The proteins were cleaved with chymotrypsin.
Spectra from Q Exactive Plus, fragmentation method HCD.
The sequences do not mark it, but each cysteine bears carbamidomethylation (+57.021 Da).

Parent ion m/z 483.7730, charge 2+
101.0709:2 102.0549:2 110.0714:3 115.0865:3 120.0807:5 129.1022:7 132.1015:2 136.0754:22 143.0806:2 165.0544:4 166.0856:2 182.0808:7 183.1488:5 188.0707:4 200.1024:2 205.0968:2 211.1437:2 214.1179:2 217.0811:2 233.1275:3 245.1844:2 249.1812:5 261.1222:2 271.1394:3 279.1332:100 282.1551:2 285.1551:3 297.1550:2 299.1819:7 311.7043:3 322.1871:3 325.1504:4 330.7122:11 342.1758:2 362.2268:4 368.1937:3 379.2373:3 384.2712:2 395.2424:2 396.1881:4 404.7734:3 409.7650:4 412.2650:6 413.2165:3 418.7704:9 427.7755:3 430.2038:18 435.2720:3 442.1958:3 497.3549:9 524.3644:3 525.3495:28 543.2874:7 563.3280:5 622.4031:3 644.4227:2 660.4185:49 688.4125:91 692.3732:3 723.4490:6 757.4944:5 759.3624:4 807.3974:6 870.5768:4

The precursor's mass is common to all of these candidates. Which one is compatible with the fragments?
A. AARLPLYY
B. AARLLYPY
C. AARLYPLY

B
Count of matched b and y ions: 6 for A, 8 for B and 4 for C.

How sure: confident
Peak identities: a2 = 115.0865, immonium Y = 136.0754, b2 = 143.0806, y1 = 182.0808, y2-H2O = 261.1222, y2 = 279.1332, b3-NH3 = 282.1551, b3 = 299.1819, a4 = 384.2712, b4-NH3 = 395.2424, b4 = 412.2650, y3 = 442.1958, a5 = 497.3549, b5 = 525.3495, a6 = 660.4185, b6 = 688.4125
Probably co-isolated: RGTDLTDEQIRF [z=3] - y1 = 166.0856, y2 = 322.1871, b4 = 430.2038, y3 = 435.2720, b5 = 543.2874, y4 = 563.3280, y5 = 692.3732, b7 = 759.3624, y6 = 807.3974